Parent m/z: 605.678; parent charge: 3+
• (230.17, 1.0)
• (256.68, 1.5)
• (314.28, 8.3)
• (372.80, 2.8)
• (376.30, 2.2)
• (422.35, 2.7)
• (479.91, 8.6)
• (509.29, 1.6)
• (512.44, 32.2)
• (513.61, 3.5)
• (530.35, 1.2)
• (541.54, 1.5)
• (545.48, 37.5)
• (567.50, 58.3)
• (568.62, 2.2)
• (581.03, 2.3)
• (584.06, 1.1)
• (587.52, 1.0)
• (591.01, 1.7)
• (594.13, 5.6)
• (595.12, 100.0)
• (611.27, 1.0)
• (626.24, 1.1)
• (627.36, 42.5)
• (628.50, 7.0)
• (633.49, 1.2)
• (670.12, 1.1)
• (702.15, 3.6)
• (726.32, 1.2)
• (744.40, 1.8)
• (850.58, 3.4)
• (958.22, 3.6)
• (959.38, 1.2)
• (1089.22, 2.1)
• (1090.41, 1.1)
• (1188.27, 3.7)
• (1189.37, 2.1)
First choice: (tmt)-SGDAAIVDMVPGK(tmt)P
Assignment confidence: fairly high, 90%
Formula: C74[13C]8H137N17[15N]2O24S; Theoretical neutral mass: 1814.0014 Da; Bond coverage: 5 of 13; Precursor neutral mass: 1814.012 Da
Ions assigned:
314.28 y4 2+
422.35 b7 2+
479.91 b8 2+
545.48 b9 2+
595.12 b10 2+
627.36 y4
628.50 y4 iso1
850.58 b13 2+
958.22 b8
959.38 b8 iso1
1089.22 b9
1090.41 b9 iso1
1188.27 b10
1189.37 b10 iso1

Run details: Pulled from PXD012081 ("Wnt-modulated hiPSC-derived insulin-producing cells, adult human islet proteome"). The sample under study is from Homo sapiens. Sample conditions: run type: fraction series; material: hiPSC-derived pancreatic endocrine cells and adult pancreatic islets (mixed in TMT pool); extract: basic pH reversed-phase peptide fraction. The peptides come from proteins digested with trypsin. The peptide ions were fragmented by CID; the mass spectrometer was Orbitrap Fusion. Fragments were measured at unit resolution, so match them within 0.5 m/z.